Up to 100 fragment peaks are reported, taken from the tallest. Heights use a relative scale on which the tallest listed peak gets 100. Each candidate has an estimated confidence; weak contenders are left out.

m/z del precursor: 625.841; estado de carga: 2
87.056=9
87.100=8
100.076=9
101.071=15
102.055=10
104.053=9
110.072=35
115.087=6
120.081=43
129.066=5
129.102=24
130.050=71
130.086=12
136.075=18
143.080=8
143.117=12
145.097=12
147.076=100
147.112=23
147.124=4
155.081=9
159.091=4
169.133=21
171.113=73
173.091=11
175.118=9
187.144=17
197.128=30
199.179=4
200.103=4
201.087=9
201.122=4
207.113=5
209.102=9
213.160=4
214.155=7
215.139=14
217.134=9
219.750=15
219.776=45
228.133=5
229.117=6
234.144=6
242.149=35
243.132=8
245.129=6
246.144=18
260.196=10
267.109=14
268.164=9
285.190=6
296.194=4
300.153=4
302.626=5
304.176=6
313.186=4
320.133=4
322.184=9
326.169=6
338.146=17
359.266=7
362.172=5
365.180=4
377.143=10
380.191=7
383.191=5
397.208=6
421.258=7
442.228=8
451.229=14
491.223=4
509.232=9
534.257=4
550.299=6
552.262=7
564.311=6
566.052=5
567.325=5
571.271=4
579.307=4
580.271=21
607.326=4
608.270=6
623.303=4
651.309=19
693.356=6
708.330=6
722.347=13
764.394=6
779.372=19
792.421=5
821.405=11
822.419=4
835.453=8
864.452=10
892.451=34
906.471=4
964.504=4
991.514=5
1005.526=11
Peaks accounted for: 101.071 = Q immonium, 102.055 = E immonium, 110.072 = H immonium, 129.066 = y1-H2O, 130.050 = y1-NH3, 143.117 = a2, 147.076 = y1, 171.113 = b2, 200.103 = internal GAA, 214.155 = a3, 228.133 = y2-H2O, 229.117 = y2-NH3, 242.149 = b3, 246.144 = y2, 285.190 = a4, 313.186 = b4, 320.133 = internal EHA-H2O, 322.184 = internal HAL, 338.146 = internal EHA, 380.191 = internal IEH, 421.258 = internal HALV, 442.228 = b5, 451.229 = internal IEHA, 509.232 = internal EIEH, 550.299 = y5-NH3, 567.325 = y5, 792.421 = y7-NH3, 821.405 = b8, 864.452 = a9, 892.451 = b9, 991.514 = y9-H2O, 1005.526 = b10
Possible identities:
1. LGAAEIEHALVQ | 99%
Modified residues: none; Matched intensity: 46%; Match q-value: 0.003; Taxon: Plasmodium falciparum; Precursor neutral mass: 1249.667 Da; Specificity: one end was not made by the enzyme

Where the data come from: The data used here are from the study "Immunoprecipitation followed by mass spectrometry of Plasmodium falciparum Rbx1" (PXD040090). This sample is of Plasmodium falciparum 3D7 origin. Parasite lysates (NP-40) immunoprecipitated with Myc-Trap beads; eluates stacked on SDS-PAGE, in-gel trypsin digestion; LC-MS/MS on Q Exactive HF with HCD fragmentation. Sample conditions: genotype: episomal PfRbx1-myc expression; treatment: Myc-Trap immunoprecipitation; extract: anti-Myc immunoprecipitate eluate. Digestion enzyme: trypsin. Peptides were fragmented with HCD and the spectra were recorded on Q Exactive HF.